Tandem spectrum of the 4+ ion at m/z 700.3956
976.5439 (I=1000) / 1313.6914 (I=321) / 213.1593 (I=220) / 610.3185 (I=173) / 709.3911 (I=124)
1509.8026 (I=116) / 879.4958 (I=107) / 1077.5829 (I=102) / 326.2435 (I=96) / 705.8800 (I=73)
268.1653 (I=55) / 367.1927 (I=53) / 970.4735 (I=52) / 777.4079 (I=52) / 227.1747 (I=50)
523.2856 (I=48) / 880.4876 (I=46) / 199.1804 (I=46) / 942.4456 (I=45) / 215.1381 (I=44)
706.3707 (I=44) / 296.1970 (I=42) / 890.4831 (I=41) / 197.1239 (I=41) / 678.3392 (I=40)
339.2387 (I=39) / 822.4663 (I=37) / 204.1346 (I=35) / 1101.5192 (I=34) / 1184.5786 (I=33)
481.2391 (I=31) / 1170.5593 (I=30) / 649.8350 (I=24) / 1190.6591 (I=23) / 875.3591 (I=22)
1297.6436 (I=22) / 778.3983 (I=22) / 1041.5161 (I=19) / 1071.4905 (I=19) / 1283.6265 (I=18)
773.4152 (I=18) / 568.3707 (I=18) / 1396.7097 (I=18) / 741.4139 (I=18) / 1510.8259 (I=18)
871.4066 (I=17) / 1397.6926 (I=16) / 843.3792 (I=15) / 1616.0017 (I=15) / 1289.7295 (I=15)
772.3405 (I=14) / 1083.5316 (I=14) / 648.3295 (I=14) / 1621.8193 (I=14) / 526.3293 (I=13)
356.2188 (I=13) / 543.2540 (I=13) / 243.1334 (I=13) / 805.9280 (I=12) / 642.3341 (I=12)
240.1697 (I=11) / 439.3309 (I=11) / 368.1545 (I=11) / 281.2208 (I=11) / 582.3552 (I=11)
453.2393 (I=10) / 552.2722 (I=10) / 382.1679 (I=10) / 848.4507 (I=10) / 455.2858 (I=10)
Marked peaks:
internal LL-CO	199.18
y2	204.13
b2	213.16
internal LT	215.14
internal LL	227.17
internal LE	243.13
internal PGL	268.17
internal PVV	296.20
b3	326.24
internal LLE	356.22
y3	367.19
b4	439.33
y5	523.29
b5	568.37
y6	610.32
b14(2+)	705.88
y7	709.39
y8	822.47
y9	879.50
y10	976.54
y11	1077.58
y12	1190.66
y13	1289.73
b13	1313.69
b15	1509.80
Assignment: VLLLEAGGDKTTDPVVLTPGLVSGVYGK
Assignment confidence: high, 99%
Calculated mass: 2797.5477 Da
Backbone bonds with an ion: 17 of 27
Taxon: Sordaria macrospora
Neutral mass: 2797.553 Da

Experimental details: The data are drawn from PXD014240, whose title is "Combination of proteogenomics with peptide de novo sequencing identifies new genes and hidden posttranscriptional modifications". Source species: Sordaria macrospora. Sample conditions: strain: R19027 (wild type); genotype: wild type; genome: PRJNA391581; material: mycelium; time: 7 days; medium: BMM liquid medium; method: trypsin digestion, pH 8. Digest: trypsin.